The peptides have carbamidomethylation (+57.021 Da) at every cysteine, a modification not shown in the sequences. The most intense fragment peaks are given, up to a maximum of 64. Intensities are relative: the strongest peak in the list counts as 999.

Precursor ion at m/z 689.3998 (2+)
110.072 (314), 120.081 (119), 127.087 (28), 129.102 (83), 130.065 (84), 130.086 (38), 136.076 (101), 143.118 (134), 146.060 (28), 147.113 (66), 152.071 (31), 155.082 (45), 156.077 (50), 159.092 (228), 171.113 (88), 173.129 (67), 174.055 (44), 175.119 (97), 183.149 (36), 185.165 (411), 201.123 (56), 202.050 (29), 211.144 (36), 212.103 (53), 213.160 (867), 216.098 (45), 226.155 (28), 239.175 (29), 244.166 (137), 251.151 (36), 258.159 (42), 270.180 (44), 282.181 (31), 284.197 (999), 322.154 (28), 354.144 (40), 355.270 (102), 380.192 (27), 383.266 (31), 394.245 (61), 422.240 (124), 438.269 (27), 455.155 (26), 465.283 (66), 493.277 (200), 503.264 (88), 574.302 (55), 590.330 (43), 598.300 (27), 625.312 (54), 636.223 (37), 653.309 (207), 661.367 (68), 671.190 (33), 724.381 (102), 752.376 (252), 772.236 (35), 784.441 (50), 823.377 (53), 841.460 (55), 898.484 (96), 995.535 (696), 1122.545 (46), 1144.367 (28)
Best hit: IVAVPGGPLACVPK (secure)
Molecular formula: C63H108N16O16S | Calculated monoisotopic mass: 1376.7850 Da | Matched intensity: 63% | Backbone bonds with an ion: 10 of 13 | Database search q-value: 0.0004 | Stretches of unproven order: I1-V2, P8-L9, C11-V12
Explained peaks: 147.113 y1, 244.166 y2, 503.264 y4, 574.302 y5, 784.441 y7, 841.460 y8, 898.484 y9, 995.535 y10, 213.160 b2, 284.197 b3, 383.266 b4, 129.102 y1-H2O, 130.086 y1-NH3, 226.155 y2-H2O, 185.165 a2, 355.270 a4, 127.087 internal-PG-CO, 143.118 internal-VA-CO, 155.082 internal-PG, 171.113 internal-VA, 183.149 internal-PL-CO, 211.144 internal-PL, 212.103 internal-PGG, 270.180 internal-VAV, 282.181 internal-PLA, 422.240 internal-PGGPL, 493.277 internal-PGGPLA

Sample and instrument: Species listed for the study: Spodoptera frugiperda and Trichoplusia ni. Conditions of this sample: strain: Sf21; material: cells; extract: tryptic peptides, high pH reversed-phase prefractionated; method: MaxQuant Andromeda peak list, HCD FTMS. Digestion was done with trypsin. Multiply charged fragments may be listed at their singly charged m/z, since the data were charge-deconvoluted.